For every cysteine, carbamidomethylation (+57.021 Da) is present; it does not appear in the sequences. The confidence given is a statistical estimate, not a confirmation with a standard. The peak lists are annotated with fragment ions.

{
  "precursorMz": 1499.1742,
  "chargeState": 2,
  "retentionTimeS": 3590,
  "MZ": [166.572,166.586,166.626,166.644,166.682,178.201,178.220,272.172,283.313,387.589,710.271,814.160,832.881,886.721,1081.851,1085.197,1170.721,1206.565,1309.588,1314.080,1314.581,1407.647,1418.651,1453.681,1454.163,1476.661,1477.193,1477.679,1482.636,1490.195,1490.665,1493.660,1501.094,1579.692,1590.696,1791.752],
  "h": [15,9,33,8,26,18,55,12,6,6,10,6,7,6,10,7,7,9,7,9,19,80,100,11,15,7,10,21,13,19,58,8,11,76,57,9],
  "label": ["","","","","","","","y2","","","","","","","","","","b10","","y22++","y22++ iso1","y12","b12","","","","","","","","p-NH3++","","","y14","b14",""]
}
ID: AGLEKNYCRNPDGDVGGPWCYTTNPR
Match probability: 60%
Other possibilities: none of these 40%

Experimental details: The sample comes from Macaca mulatta. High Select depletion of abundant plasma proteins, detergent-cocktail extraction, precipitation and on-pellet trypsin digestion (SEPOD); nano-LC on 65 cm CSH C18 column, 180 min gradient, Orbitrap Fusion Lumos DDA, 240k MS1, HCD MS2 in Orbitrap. Sample details: material: depleted plasma; health: cortical injury of primary motor cortex; time: 14 days after injury (before second infusion). The proteins had been digested by trypsin. Mass spectrometer Orbitrap Fusion Lumos, fragmentation HCD.